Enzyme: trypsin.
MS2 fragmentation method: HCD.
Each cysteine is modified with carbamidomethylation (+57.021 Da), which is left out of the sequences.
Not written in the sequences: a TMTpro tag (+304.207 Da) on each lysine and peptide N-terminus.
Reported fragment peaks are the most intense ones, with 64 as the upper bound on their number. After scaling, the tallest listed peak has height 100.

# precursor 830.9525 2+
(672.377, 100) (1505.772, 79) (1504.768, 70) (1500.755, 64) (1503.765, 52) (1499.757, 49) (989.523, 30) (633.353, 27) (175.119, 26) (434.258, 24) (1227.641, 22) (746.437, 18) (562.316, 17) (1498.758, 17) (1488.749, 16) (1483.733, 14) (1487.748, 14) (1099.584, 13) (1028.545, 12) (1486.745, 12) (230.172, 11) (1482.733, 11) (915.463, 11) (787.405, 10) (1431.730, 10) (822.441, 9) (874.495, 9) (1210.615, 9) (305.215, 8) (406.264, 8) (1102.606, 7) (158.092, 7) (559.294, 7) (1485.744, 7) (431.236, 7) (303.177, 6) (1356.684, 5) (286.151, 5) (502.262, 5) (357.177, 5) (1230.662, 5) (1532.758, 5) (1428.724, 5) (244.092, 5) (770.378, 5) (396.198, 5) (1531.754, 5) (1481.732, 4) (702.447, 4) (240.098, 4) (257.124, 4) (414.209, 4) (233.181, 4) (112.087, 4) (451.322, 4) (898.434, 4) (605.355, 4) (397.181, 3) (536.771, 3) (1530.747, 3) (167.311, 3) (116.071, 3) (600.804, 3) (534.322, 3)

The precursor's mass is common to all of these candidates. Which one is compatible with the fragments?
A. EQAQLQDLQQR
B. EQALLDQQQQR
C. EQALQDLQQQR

EQALQDLQQQR, labeled C. b and y ions matched: 12 for A, 14 for B and 18 for C.

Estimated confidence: almost certain, 99%
Ions assigned:
672.377  y5
989.523  b6
633.353  b3
175.119  y1
434.258  b1
1227.641  y10
746.437  b4
562.316  b2
1099.584  y9
1028.545  y8
915.463  y7
787.405  y6
822.441  parent-NH3++
874.495  b5
1210.615  y10-NH3
305.215  cleaved tag
406.264  a1
1102.606  b7
158.092  y1-NH3
559.294  y4
431.236  y3
303.177  y2
286.151  y2-NH3
357.177  int(LQD)
1230.662  b8
244.092  int(QD)
770.378  y6-NH3
257.124  int(QQ)
414.209  y3-NH3
112.087  immonium R-NH3
898.434  y7-NH3
605.355  a3
534.322  a2